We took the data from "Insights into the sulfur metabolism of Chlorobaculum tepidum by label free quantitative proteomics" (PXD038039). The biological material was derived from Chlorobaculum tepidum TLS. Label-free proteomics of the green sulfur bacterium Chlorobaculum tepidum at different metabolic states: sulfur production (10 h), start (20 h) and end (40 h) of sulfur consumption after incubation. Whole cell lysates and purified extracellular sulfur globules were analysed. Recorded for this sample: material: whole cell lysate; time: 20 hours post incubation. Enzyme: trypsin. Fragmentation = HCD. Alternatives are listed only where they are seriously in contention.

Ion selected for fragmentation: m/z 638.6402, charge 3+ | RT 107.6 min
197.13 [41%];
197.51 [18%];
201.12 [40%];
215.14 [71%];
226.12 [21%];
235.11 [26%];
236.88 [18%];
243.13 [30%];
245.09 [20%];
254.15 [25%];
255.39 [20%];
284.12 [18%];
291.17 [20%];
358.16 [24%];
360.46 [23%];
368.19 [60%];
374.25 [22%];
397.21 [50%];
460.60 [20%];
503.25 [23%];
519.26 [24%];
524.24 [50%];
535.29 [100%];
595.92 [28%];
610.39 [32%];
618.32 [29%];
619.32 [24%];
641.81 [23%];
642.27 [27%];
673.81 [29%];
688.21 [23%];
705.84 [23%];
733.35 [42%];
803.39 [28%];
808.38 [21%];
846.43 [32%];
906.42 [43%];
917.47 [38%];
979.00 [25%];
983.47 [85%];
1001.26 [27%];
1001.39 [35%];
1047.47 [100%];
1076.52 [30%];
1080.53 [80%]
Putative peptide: VTPVGNPAMPM[+15.9949]HMPFGSK, 0.85; anything else, 0.15
Theoretical neutral mass: 1912.8998 Da | Matched intensity: 35% | Bond coverage: 6 of 17 | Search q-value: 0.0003 | Measured neutral mass: 1912.899 Da | Order not shown by the fragments: V1-T2, P3-N6, P7-M9, P10-M11, H12-M13, P14-F15, G16-K18
Identified fragments: 201.12 b2, 254.15 int PVG, 291.17 y3, 368.19 int PVGN, 524.24 y9^2, 535.29 y5, 641.81 y12-64^2, 673.81 y12^2, 803.39 y7, 983.47 y9-64, 1047.47 y9
Likely also present: LEDFGNGVYALDEDARK (3+), giving 243.13 b2, 358.16 b3, 374.25 y3, 618.32 y5, 733.35 y6, 846.43 y7, 917.47 y8, 1080.53 y9